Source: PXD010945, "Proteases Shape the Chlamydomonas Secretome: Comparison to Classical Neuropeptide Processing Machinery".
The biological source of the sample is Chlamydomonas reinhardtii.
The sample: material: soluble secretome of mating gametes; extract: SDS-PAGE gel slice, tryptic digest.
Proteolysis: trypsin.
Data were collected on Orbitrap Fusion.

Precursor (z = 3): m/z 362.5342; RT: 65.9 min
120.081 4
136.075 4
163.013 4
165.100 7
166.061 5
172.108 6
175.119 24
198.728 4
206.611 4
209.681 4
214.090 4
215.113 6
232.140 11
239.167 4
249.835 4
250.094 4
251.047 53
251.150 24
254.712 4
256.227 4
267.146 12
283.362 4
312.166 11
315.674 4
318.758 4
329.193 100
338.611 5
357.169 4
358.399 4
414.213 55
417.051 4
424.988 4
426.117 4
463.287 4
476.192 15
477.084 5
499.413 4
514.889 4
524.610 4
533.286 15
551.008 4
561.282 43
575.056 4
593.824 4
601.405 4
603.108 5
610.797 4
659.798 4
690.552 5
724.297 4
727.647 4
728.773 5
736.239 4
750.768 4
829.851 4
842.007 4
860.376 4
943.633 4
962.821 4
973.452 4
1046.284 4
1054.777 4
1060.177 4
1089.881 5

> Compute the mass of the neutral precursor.
1084.581 Da, obtained as 3 × (m/z − 1.00728).

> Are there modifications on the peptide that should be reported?
No, none to report.

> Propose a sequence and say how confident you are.
IHYFPVPGR [99%]

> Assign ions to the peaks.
{"329.193": "y3+", "414.213": "b3+", "561.282": "b4+", "251.150": "b2+", "175.119": "y1+", "533.286": "a4+", "232.140": "y2+", "312.166": "y3-NH3+", "165.100": "y3++", "215.113": "y2-NH3+", "120.081": "imm F", "136.075": "imm Y"}

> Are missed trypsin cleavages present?
Zero.

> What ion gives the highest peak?
The ion y3+ gives the peak at m/z 329.193; it corresponds to the last 3 residues (PGR), charge 1+.

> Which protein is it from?
Uncharacterized protein (CHLRE_16g670973v5, A8JBE2), residues 5 to 13.